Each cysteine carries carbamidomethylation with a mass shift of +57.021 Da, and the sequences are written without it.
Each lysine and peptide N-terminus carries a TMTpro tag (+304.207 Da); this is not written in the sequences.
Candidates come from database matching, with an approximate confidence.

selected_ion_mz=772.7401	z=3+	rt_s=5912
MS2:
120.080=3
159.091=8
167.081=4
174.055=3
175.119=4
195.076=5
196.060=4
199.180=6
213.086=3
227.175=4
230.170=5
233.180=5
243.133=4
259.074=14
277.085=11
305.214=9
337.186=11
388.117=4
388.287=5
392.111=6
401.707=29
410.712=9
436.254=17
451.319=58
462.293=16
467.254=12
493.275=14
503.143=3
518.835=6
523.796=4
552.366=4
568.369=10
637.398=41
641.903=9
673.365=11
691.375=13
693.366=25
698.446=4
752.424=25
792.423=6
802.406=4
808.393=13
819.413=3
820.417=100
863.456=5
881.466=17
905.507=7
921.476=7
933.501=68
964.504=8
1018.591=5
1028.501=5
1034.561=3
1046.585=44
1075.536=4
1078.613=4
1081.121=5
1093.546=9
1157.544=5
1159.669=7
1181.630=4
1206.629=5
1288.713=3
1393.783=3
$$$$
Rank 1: MGPTELLIEM[Oxidation]EDWK
Estimated probability: 99%
Alternatives: none
Chemical formula: C91[13C]14H168N18[15N]4O31S2
Theoretical neutral mass: 2315.2038 Da
Cleavages seen: 12 of 13
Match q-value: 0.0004
From protein: Fibrinogen beta chain (FGB, P02675)
Order not fixed by the main ion series: P3-T4
Fragment matches:
- immonium W, 159.091
- int. LL-CO, 199.180
- int. LL, 227.175
- int. EL, 243.133
- int. EM[Oxidation]-H2O, 259.074
- int. EM[Oxidation], 277.085
- cleaved tag, 305.214
- int. M[Oxidation]ED, 392.111
- b1, 436.254
- y1, 451.319
- b2, 493.275
- y2, 637.398
- b4-H2O, 673.365
- b4, 691.375
- y3, 752.424
- a5, 792.423
- b5-H2O, 802.406
- b5, 820.417
- y4-H2O, 863.456
- y4, 881.466
- a6, 905.507
- b6, 933.501
- y5-CH4SO, 964.504
- a7, 1018.591
- y5, 1028.501
- b7, 1046.585
- y6-CH4SO, 1093.546
- y6, 1157.544
- b8, 1159.669
- y7-CH4SO, 1206.629
- b9, 1288.713
Apparently also in the isolation window: KADIVFLLDGSINFR (3+, m/z 772.79): y1 175.119, y6 693.366, y7 808.393, y8 921.476, y9 1034.561, y10 1181.630, y12 1393.783

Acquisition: The sample comes from Homo sapiens. Protein cleavage by trypsin. The fragmentation method was HCD, and the measurements were made on Orbitrap Exploris 480.